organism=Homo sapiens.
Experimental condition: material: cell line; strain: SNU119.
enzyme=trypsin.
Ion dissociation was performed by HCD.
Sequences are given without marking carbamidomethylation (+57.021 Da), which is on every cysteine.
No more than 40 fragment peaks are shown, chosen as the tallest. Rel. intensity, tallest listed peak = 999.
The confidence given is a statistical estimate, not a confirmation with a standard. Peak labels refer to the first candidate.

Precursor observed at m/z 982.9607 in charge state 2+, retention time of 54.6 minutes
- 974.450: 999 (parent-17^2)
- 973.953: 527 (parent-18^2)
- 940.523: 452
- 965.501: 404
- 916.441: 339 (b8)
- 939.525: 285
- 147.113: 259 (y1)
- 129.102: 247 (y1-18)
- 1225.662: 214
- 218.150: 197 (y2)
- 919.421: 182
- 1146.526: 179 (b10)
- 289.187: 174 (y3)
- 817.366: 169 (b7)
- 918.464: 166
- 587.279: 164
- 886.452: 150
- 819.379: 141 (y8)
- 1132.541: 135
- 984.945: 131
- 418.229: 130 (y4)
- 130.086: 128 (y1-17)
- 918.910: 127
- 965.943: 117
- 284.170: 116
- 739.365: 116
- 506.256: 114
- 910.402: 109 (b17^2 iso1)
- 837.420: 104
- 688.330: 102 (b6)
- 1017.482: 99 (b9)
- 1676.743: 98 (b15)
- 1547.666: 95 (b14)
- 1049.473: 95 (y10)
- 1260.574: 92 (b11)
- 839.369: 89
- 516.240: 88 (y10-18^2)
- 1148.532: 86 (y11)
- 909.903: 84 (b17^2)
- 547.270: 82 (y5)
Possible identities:
- RSEVSEEVTENGTEEAAK | very high
Molecular formula: C78H129N23O36
Calculated monoisotopic mass: 1963.8971 Da
Precursor error: +5.0 ppm
Share of listed intensity explained: 60%
Cleavages seen: 11 of 17
Source protein: DNA-directed RNA polymerase I subunit RPA43 (POLR1F, Q3B726)
Measured neutral mass: 1963.907 Da
Order not fixed by the main ion series: R1-E6, G12-T13